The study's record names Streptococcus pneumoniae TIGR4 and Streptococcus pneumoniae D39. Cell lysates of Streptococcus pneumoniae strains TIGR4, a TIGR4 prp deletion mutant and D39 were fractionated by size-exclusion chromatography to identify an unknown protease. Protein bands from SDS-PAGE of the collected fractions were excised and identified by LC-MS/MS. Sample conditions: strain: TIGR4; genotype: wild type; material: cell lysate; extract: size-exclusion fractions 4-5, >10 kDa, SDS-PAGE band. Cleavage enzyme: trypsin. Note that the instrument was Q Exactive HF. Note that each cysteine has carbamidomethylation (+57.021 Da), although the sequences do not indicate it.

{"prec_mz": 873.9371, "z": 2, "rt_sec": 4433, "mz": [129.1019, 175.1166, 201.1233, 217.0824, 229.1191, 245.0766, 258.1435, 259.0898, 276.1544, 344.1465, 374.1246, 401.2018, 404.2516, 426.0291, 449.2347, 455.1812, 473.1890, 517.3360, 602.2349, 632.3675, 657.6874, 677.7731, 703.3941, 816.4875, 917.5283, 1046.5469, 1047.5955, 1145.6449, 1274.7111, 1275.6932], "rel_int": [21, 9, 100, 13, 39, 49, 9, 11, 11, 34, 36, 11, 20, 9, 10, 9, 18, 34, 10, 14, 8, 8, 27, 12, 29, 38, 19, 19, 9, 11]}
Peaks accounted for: 276.1544 y2; 404.2516 y3; 517.3360 y4; 632.3675 y5; 703.3941 y6; 816.4875 y7; 917.5283 y8; 1145.6449 y10; 229.1191 b2; 344.1465 b3; 473.1890 b4; 602.2349 b5; 129.1019 y1-H2O; 258.1435 y2-H2O; 455.1812 b4-H2O; 201.1233 a2; 217.0824 internal DE-CO; 245.0766 internal DE; 401.2018 internal TLAD
Sequence: DIDEEVETLADLKEK
How sure: 99%
Mods: none
Molecular formula: C74H123N17O31
Explained intensity: 74%
Cleavages seen: 11 of 14
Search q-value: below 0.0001
Species: Streptococcus pneumoniae
Stretches of unproven order: D1-I2, V6-E7, E14-K15